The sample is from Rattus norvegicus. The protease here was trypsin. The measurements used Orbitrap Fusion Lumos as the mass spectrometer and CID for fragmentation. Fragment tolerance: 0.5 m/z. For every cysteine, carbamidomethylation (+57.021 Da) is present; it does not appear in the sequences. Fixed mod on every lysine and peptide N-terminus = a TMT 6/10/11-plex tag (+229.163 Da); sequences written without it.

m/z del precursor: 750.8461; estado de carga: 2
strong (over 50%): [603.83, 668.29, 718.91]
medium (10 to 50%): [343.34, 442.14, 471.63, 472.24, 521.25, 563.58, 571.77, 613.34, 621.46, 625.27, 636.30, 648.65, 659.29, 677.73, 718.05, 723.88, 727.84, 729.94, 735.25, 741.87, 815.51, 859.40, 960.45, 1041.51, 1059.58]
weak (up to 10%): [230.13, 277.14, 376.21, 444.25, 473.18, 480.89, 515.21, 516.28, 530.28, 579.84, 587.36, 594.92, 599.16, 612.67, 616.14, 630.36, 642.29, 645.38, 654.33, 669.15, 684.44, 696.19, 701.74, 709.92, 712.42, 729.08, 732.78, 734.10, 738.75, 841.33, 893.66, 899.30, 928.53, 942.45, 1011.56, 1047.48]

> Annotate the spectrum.
y3 +M[Oxidation]EF at 442.14 | y5 +TV at 642.29 | y9^2 at 571.77 | b3 +EEH at 625.27 | b4 +S at 712.42 | b5 +F at 859.40 | b6 +T at 960.45 | b7 +V at 1059.58 | b8^2 +M[Oxidation] at 603.83 | b9^2 +E at 668.29 | y2-18 at 277.14 | b5-18 at 841.33 | b6-18 at 942.45 | b7-18 at 1041.51 | a4 at 684.44 | prec-18^2 at 741.87

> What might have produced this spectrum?
EEHSFTVM[Oxidation]EF
Match probability: 99%
Other candidates: none close